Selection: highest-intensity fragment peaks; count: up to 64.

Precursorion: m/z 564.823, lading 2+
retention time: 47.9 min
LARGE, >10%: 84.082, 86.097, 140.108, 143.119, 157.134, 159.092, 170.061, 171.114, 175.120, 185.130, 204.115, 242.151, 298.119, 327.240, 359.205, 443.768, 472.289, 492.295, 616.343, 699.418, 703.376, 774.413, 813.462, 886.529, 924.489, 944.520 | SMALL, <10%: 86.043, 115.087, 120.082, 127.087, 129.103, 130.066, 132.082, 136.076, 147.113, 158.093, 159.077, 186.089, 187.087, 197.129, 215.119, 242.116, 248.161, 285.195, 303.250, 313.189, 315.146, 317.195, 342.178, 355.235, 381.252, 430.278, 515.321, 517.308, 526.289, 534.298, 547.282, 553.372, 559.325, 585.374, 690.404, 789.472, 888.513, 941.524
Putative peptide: ALGLASGELAAR
How sure: very high
Chemical formula: C48H85N15O16 | Calculated monoisotopic mass: 1127.6299 Da | Matched intensity: 51% | Observed mass: 1127.631 Da
Fragment ions: 774.413 is y8; 703.376 is y7; 157.134 is a2; 242.151 is b3; 944.520 is y10; 86.097 is imm L/I; 185.130 is b2; 616.343 is y6; 175.120 is y1; 327.240 is a4; 143.119 is LG-CO internal; 171.114 is LG internal; 430.278 is y4; 355.235 is b4; 159.077 is AS internal; 559.325 is y5; 158.093 is y1-NH3; 317.195 is y3

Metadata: The sample was taken from Homo sapiens. The study asks how pediatric glioma histone H3.3 mutations (K27M, G34R, G34V) affect histone modifications alongside aberrant DNA repair. U2OS cells expressing SNAP-tagged wild-type or mutant H3.3 were extracted, and histone bands were profiled for post-translational modifications by label-free LC-MS/MS, with solvent blanks included. Proteins were digested with trypsin. Run on Q Exactive HF, fragmented with HCD.